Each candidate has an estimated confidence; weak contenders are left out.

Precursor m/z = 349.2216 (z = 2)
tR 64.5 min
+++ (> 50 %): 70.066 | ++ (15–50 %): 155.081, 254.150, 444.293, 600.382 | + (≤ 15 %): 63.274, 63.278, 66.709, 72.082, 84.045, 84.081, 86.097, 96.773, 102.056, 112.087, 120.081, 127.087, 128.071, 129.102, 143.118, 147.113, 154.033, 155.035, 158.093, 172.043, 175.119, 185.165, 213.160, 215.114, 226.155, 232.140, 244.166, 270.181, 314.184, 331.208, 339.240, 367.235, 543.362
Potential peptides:
1. PGVLVGR (50%)
2. PGVIVGR (50%)
Precursor neutral mass: 696.429 Da
Explained peaks under the best match:
175.119: y_1
232.140: y_2
331.208: y_3
444.293: y_4
543.362: y_5
600.382: y_6
155.081: b_2
254.150: b_3
367.235: b_4
158.093: y_1-NH3
215.114: y_2-NH3
314.184: y_3-NH3
127.087: a_2
226.155: a_3
339.240: a_4
185.165: int(VL-CO)
213.160: int(VL)
270.181: int(GVL)
70.066: imm P
72.082: imm V
86.097: imm L/I
112.087: imm R-NH3

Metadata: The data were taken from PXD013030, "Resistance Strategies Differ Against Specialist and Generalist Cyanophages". Sample conditions: organism: Synechococcus; treatment: cyanophage infection. Digestion: trypsin. Note that the data were acquired on Q Exactive with HCD fragmentation.